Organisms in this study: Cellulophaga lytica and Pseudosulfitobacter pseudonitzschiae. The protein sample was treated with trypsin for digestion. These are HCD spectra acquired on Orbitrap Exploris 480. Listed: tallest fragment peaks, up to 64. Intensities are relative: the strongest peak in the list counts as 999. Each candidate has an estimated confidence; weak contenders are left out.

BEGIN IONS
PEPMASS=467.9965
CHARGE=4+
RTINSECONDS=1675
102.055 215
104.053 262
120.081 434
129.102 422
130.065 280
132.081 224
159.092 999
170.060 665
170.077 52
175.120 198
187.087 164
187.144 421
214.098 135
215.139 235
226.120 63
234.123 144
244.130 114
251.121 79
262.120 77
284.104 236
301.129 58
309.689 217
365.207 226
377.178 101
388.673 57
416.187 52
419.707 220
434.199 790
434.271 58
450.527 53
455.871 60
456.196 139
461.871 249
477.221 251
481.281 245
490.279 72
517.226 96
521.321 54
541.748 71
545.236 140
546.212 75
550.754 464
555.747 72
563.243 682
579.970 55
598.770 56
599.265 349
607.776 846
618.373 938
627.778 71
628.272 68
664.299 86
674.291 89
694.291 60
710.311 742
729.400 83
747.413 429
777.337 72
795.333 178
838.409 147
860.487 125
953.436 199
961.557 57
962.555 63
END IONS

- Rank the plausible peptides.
  #1 MFKDGDTITIEPFRAK (prob. 0.99)

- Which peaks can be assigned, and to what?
  immonium E = 102.055, immonium M = 104.053, immonium F = 120.081, y(1)-H2O+ = 129.102, a(2)+ = 251.121, y(5)++ = 309.689, y(6)-H2O++ = 365.207, y(8)++ = 481.281, y(4)+ = 521.321, y(15)+++ = 579.970, y(5)+ = 618.373, b(6)+ = 694.291, y(6)-H2O+ = 729.400, y(6)+ = 747.413, b(7)-H2O+ = 777.337, b(7)+ = 795.333, y(7)+ = 860.487, y(8)+ = 961.557, y(8)+ isotope = 962.555
Apparently also in the isolation window: WNFDKFEGSDR, charge 3, m/z 467.55; its peaks: y(1)+ = 175.120, b(2)+ = 301.129, y(3)+ = 377.178, y(4)+ = 434.199, y(5)+ = 563.243, y(6)+ = 710.311, y(7)+ = 838.409, y(8)+ = 953.436